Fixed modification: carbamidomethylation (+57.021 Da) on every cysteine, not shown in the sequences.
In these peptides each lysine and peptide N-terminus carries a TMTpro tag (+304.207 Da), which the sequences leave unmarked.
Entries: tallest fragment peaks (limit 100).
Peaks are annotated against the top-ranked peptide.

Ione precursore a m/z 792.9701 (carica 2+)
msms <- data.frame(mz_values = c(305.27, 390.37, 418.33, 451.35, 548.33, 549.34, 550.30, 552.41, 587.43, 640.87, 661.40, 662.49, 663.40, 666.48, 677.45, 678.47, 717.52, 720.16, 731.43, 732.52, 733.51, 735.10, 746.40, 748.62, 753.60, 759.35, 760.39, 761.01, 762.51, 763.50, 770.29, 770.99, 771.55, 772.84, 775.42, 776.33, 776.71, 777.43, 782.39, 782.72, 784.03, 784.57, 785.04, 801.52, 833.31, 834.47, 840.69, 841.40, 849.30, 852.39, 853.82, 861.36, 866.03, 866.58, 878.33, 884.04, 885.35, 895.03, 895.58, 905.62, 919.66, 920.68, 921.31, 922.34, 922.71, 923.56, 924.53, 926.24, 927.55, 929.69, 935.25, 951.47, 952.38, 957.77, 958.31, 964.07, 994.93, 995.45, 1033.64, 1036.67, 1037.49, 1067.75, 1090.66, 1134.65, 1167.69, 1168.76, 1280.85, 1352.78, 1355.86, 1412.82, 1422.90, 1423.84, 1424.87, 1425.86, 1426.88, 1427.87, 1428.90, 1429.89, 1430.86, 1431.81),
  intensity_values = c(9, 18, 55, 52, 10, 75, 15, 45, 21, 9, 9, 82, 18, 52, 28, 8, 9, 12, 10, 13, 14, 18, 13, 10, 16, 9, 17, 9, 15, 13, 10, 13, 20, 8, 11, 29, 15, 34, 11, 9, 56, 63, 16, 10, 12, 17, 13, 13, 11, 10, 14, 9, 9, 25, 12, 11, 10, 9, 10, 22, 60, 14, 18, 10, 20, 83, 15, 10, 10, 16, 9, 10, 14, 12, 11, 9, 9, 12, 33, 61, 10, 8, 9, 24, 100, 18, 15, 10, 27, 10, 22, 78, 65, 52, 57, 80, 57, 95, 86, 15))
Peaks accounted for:
| m/z | ion |
|---|---|
| 451.35 | y1 +K |
| 552.41 | y2 +T |
| 666.48 | y3 +N |
| 923.56 | y5 +EQ |
| 1036.67 | y6 +I |
| 1167.69 | y7 +M |
| 418.33 | b1 +L |
| 549.34 | b2 +M |
| 662.49 | b3 +I |
| 919.66 | b5 +EQ |
| 1033.64 | b6 +N |
| 1134.65 | b7 +T |
| 390.37 | a1 |
| 784.03 | p-H2O^2 |
| 550.30 | b2 M+1 |
| 663.40 | b3 M+1 |
| 920.68 | b5 M+1 |
| 924.53 | y5 M+1 |
| 1037.49 | y6 M+1 |
| 1168.76 | y7 M+1 |
Peptide matches:
#1 LMIEQNTK	0.98
PTMs: only the fixed ones
Theoretical neutral mass: 1583.9202 Da
Error: +3.4 ppm
Bonds covered: 6 of 7
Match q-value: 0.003
Observed mass: 1583.926 Da

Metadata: Source organism: Macaca mulatta. Adult male rhesus macaques consumed daily THC edibles with stepwise dose increases, then stopped THC; each animal served as its own control. Seminal fluid was sampled before THC, at moderate and heavy THC doses, and after discontinuation, and compared by TMT quantitative proteomics. The sample: run type: fraction series; material: seminal fluid; mixed conditions: pre-THC, moderate THC, heavy THC and post-discontinuation samples plus pooled reference. Cleavage enzyme: trypsin. Mass spectrometer used: Orbitrap Fusion. Low-resolution MS/MS; allow 0.5 m/z on fragment masses.